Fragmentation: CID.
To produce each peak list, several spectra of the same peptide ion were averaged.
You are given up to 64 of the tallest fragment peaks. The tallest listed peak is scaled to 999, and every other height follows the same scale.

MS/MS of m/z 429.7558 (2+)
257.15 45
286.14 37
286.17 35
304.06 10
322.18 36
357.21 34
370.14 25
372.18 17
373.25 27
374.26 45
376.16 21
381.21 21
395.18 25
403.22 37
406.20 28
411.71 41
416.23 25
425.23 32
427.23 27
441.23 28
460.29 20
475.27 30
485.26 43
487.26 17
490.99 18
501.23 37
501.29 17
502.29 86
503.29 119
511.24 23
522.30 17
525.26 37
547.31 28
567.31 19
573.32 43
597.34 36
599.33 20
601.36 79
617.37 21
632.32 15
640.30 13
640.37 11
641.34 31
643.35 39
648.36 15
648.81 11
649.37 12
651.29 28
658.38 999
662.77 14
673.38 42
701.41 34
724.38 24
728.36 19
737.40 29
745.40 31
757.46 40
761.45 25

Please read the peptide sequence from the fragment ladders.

In neutral form, the 2+ precursor at m/z 429.7558 has a mass of 857.497 Da.

The y ions, taken from the C-terminus, build up from water plus a proton (19.018):
y? 373.25: +354.23 = a stretch that the mass alone does not identify
y? 502.29: +129.04 = E
y? 601.36: +99.07 = V
y? 658.38: +57.02 = G
y? 757.46: +99.08 = V
Gap from the last y ion to MH+: 101.04 = T

That gives TVGVE[354.23 Da]; these steps do not settle the rest.

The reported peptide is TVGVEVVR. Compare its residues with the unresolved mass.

354.23 = VVR (calculated 354.238)
Calculated mass 857.497 Da; observed 857.497 Da.

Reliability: near certain
Interpreted peaks:
mz,ion
658.38,y6
502.29,y4
601.36,y5
257.15,y2-NH3
485.26,y4-NH3
757.46,y7
286.14,GVE internal
357.21,b4
641.34,y6-NH3
373.25,y3
567.31,b6-H2O
640.37,y6-H2O